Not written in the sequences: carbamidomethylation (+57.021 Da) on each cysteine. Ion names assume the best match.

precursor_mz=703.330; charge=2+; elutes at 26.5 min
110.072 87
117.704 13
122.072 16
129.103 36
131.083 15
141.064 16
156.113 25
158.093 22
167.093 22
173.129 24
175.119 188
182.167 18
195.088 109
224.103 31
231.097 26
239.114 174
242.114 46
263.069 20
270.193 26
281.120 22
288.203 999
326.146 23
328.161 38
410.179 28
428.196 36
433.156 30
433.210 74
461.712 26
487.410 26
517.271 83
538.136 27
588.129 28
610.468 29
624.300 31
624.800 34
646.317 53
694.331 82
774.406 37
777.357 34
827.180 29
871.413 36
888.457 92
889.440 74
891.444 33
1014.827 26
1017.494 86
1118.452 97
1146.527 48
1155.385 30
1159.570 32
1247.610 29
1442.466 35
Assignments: 131.083 [a2] | 141.064 [b2-H2O] | 158.093 [y1-NH3] | 175.119 [y1] | 231.097 [internal-TE] | 242.114 [b3-H2O] | 270.193 [y2-H2O] | 288.203 [y2] | 517.271 [y4] | 624.300 [y10(2+)] | 624.800 [y10(2+) iso1] | 646.317 [y5] | 694.331 [parent-H2O(2+)] | 774.406 [y6] | 871.413 [y7-NH3] | 888.457 [y7] | 1017.494 [y8] | 1118.452 [b10] | 1146.527 [y9] | 1247.610 [y10]
Sequence: GTTEENKENDLR - confident, 99%
Mods: none
Calculated mass: 1404.6481 Da
Bond coverage: 9 of 11
Protein: WD repeat domain phosphoinositide-interacting protein 1 (WIPI1, Q5MNZ9)
Protein positions: 363-374
Organism: Homo sapiens
Order not shown by the fragments: G1-T2, N9-D10

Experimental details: The biological material was derived from Homo sapiens. Precursor fragmentation: HCD.